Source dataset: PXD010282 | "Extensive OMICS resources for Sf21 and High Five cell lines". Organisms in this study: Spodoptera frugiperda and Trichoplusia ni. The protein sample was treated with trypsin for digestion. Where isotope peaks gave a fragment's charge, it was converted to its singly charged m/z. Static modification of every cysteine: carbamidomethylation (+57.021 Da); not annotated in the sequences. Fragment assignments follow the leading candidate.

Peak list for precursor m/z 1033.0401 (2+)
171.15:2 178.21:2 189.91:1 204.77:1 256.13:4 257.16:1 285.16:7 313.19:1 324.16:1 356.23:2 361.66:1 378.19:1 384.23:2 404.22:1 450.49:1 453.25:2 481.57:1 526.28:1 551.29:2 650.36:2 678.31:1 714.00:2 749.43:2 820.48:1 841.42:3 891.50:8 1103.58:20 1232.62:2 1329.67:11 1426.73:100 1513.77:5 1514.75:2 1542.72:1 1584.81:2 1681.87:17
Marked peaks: [(404.22, "y3"), (551.29, "y4"), (650.36, "y5"), (749.43, "y6"), (820.48, "y7"), (891.50, "y8"), (1103.58, "y10"), (1232.62, "y11"), (1329.67, "y12"), (1426.73, "y13"), (1513.77, "y14"), (1584.81, "y15"), (1681.87, "y16"), (841.42, "y16++"), (313.19, "b4"), (384.23, "b5"), (171.15, "a2"), (356.23, "a5"), (256.13, "internal-PAS"), (285.16, "internal-VGGA")]
Peptide: VVGGAPASPPEPDAAVVFTQR (0.99)
PTMs: none; Mass error: +0.8 ppm; Backbone bonds with an ion: 14 of 20; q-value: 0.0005; Neutral mass: 2064.066 Da